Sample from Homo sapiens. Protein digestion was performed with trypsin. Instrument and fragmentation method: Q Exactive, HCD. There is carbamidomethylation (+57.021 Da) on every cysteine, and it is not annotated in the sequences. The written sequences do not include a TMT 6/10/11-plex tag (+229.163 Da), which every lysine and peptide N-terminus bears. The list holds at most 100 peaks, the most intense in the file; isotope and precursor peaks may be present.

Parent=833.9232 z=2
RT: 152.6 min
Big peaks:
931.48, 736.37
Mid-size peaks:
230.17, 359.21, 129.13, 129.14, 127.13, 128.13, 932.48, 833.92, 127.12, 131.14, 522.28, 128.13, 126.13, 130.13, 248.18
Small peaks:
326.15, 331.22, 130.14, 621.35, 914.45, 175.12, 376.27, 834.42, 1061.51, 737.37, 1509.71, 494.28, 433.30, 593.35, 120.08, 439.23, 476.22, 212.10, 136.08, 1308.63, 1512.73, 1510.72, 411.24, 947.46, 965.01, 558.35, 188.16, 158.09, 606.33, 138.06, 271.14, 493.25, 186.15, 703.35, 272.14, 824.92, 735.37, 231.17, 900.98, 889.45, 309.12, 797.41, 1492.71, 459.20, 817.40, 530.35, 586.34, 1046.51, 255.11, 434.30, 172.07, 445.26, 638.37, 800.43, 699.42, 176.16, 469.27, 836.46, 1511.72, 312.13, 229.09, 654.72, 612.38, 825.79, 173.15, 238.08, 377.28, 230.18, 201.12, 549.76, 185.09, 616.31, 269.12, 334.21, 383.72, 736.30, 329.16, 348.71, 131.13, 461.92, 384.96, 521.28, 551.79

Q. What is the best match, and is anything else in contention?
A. EYVDPNNIFGNR
Posterior probability: 99%

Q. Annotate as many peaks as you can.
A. [(175.12, "y1+"), (493.25, "y4+"), (606.33, "y5+"), (931.48, "y8+"), (1046.51, "y9+"), (1308.63, "y11+"), (359.21, "b1+"), (522.28, "b2+"), (621.35, "b3+"), (736.37, "b4+"), (947.46, "b6+"), (1061.51, "b7+"), (158.09, "y1-NH3+"), (272.14, "y2-NH3+"), (329.16, "y3-NH3+"), (476.22, "y4-NH3+"), (703.35, "y6-NH3+"), (817.40, "y7-NH3+"), (914.45, "y8-NH3+"), (331.22, "a1+"), (494.28, "a2+"), (593.35, "a3+"), (824.92, "precursor-H2O++"), (833.92, "precursor++"), (172.07, "internal GN"), (212.10, "internal PN"), (229.09, "internal NN"), (326.15, "internal PNN"), (439.23, "internal PNNI"), (120.08, "Imm-F"), (136.08, "Imm-Y"), (230.17, "cleaved tag"), (126.13, "reporter"), (127.12, "reporter"), (127.13, "reporter"), (128.13, "reporter"), (128.13, "reporter"), (129.13, "reporter"), (129.14, "reporter"), (130.13, "reporter"), (130.14, "reporter"), (131.13, "reporter"), (131.14, "reporter"), (231.17, "cleaved tag isotope"), (737.37, "b4+ isotope"), (834.42, "precursor++ isotope"), (932.48, "y8+ isotope")]

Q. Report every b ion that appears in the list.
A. b1, b2, b3, b4, b6 and b7.